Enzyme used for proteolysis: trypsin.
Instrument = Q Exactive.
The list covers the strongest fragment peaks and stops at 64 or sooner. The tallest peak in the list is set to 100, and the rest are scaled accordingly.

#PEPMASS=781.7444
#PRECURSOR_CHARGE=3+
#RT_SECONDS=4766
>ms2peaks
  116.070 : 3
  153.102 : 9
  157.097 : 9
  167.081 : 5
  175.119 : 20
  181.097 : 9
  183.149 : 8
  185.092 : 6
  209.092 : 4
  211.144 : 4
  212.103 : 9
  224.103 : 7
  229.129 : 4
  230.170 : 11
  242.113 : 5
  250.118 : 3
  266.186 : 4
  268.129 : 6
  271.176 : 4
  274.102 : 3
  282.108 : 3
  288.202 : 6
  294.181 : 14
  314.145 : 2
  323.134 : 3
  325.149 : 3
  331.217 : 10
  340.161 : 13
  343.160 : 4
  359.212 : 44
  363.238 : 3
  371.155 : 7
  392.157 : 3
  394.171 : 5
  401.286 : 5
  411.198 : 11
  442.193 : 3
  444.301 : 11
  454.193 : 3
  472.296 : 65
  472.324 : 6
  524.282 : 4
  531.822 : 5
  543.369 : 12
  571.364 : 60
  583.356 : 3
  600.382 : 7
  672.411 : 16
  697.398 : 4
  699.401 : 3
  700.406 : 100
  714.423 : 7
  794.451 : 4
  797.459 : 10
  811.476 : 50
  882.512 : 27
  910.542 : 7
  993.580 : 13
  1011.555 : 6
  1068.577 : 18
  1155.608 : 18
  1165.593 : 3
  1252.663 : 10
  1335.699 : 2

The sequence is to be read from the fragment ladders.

For precursor m/z 781.7444 and charge 3+: neutral mass 2342.211 Da.

The y-ion series, read from the C-terminus, with a start of 19.018 (water plus a proton):
y1 175.119: +156.101 = R
y2 288.202: +113.083 = L/I
y3 401.286: +113.084 = L/I
y4 472.324: +71.038 = A
y5 600.382: +128.058 = Q
y6 714.423: +114.041 = N
y7 811.476: +97.053 = P
y8 882.512: +71.036 = A
y9 1011.555: +129.043 = E
y10 1068.577: +57.022 = G
y11 1155.608: +87.031 = S
y12 1252.663: +97.055 = P
Gap between the last y ion and the whole peptide (MH+): 1090.56 = a gap (residues unknown)

b series from the N-terminal end, starting value H+ (1.007):
b1 359.212: +358.205 = E with the terminal +229.16
b2 472.296: +113.084 = L/I
b3 571.364: +99.068 = V
b4 700.406: +129.042 = E
b5 797.459: +97.053 = P
b6 910.542: +113.083 = L/I

The complement of y 1252.663 lies 181.02 from b 910.542: T(+79.97)

[TMT6plex]-ELVEPLT[Phospho]PSGEAPNQALLR matches; calculated mass 2342.209 Da. Telling L from I takes more than these masses.

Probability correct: 99%
Fragment matches:
- internal PS-CO, 157.097
- internal PS-H2O, 167.081
- y1, 175.119
- internal PL-CO, 183.149
- internal PS, 185.092
- internal PL, 211.144
- internal PN, 212.103
- internal PSG-H2O, 224.103
- tag ion, 230.170
- internal PSG, 242.113
- y2-NH3, 271.176
- internal SGE, 274.102
- y2, 288.202
- internal NQA, 314.145
- a1, 331.217
- internal PNQ, 340.161
- b1, 359.212
- internal PSGE, 371.155
- internal PLT[Phospho], 392.157
- y3, 401.286
- internal APNQ, 411.198
- internal PSGEA, 442.193
- a2, 444.301
- b2, 472.296
- y4, 472.324
- internal PNQAL, 524.282
- a3, 543.369
- b3, 571.364
- y5-NH3, 583.356
- y5, 600.382
- a4, 672.411
- y6-NH3, 697.398
- b4, 700.406
- y6, 714.423
- y7-NH3, 794.451
- b5, 797.459
- y7, 811.476
- y8, 882.512
- b6, 910.542
- b7-H3PO4, 993.580
- y9, 1011.555
- y10, 1068.577
- y11, 1155.608
- y12, 1252.663
- y13-H3PO4, 1335.699